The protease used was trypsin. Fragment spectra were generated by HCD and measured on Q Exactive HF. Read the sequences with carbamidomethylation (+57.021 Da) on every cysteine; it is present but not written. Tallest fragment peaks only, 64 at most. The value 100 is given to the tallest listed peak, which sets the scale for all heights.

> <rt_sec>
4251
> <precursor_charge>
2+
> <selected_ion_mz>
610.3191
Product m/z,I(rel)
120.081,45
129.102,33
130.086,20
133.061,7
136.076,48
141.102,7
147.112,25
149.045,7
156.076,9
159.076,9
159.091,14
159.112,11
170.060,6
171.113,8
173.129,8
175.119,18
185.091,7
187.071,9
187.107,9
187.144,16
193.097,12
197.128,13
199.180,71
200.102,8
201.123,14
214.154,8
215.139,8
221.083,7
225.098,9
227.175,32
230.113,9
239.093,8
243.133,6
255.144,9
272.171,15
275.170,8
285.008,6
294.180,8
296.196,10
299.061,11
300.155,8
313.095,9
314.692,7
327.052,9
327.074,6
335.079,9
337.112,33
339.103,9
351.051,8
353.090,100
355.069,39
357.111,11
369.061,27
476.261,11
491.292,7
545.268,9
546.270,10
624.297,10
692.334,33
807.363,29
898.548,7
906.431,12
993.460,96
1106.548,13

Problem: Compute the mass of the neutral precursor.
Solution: By the relation M = (m/z − 1.00728) × 2, M is 1218.624 Da.

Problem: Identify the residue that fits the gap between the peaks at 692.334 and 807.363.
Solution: Gap: 115.029 | Match: aspartate (D) | Residue mass: 115.027

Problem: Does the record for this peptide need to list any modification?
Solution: No, none to report.

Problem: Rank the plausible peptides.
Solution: ILSVDSEGFPR
Conf.: very strong, 99%

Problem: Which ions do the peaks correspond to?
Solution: 120.081 immonium F | 175.119 y1 | 199.180 a2 | 227.175 b2 | 255.144 y2-NH3 | 272.171 y2 | 296.196 b3-H2O | 476.261 y4 | 545.268 y10-NH3 2+ | 692.334 y6 | 807.363 y7 | 906.431 y8 | 993.460 y9 | 1106.548 y10

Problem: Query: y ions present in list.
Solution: y1, y2, y4, y6, y7, y8, y9 and y10.